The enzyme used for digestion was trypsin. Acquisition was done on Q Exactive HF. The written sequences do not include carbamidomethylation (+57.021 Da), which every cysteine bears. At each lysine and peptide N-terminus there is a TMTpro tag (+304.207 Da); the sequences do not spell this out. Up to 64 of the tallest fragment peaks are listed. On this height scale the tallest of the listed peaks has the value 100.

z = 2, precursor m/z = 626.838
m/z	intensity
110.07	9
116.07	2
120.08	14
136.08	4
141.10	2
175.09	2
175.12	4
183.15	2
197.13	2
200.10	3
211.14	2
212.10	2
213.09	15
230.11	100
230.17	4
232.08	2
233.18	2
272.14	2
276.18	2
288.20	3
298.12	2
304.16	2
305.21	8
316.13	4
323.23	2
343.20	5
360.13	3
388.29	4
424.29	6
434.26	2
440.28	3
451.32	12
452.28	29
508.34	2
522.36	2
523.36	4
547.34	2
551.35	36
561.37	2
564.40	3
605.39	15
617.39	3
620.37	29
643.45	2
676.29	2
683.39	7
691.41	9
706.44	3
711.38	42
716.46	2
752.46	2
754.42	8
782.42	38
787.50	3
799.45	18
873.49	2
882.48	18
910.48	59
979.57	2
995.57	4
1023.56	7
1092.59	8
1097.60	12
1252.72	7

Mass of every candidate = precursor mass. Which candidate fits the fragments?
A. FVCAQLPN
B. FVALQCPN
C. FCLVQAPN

Answer: A, FVCAQLPN.

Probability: 98%
Peak assignments:
120.08  immonium F
183.15  int(LP-CO)
200.10  int(AQ)
211.14  int(LP)
212.10  y2-H2O
213.09  y2-NH3
230.11  y2
232.08  int(CA)
305.21  intact tag
343.20  y3
360.13  int(CAQ)
424.29  a1
452.28  b1
523.36  a2
551.35  b2
683.39  a3
711.38  b3
754.42  a4
782.42  b4
882.48  a5
910.48  b5
995.57  a6
1023.56  b6